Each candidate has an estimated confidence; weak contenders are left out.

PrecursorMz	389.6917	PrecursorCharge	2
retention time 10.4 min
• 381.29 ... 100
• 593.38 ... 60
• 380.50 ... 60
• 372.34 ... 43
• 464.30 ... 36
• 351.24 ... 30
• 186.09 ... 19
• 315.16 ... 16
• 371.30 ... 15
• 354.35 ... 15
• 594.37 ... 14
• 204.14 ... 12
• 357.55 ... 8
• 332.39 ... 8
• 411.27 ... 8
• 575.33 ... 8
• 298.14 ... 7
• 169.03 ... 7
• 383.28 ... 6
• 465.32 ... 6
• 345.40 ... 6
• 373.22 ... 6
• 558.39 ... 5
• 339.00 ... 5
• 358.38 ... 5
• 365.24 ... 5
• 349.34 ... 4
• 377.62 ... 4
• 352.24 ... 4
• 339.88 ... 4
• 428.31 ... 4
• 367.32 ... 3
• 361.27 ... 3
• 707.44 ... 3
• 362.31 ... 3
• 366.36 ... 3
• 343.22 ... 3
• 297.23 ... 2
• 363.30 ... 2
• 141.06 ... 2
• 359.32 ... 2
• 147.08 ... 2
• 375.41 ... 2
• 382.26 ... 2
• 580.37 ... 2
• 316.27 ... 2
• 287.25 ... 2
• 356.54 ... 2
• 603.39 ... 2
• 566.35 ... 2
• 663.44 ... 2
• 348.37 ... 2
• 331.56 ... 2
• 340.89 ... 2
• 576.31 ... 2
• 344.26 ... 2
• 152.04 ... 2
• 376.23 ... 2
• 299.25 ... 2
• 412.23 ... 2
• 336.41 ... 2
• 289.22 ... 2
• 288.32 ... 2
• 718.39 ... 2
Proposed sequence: ANEIM[+15.9949]GK
Match probability: 0.99
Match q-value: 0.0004
Protein: Uncharacterized protein (BN1095_340104, A0A031WFX4)
Protein positions: 24-30
Species: Clostridioides difficile
Peak identities: 147.08 y1, 169.03 b2-NH3, 186.09 b2, 204.14 y2, 287.25 a3, 298.14 b3-NH3, 315.16 b3, 351.24 y3, 352.24 y3 isotope, 354.35 y6++, 380.50 p-H2O++, 411.27 b4-NH3, 412.23 b4-NH3 isotope, 428.31 b4, 464.30 y4, 465.32 y4 isotope, 593.38 y5, 594.37 y5 isotope, 707.44 y6

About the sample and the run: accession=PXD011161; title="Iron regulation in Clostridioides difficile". Sample: Clostridioides difficile 050-P50-2011. Recorded for this sample: material: cells (cytoplasmic proteome); genotype: wild type; treatment: high iron; dose: 15 µM iron; time: exponential growth phase; medium: Clostridium difficile minimal medium (CDMM). Enzymatic digestion was performed using trypsin. Note that the data were acquired on LTQ Orbitrap Elite with CID fragmentation. Fragment m/z values are accurate only to about 0.5.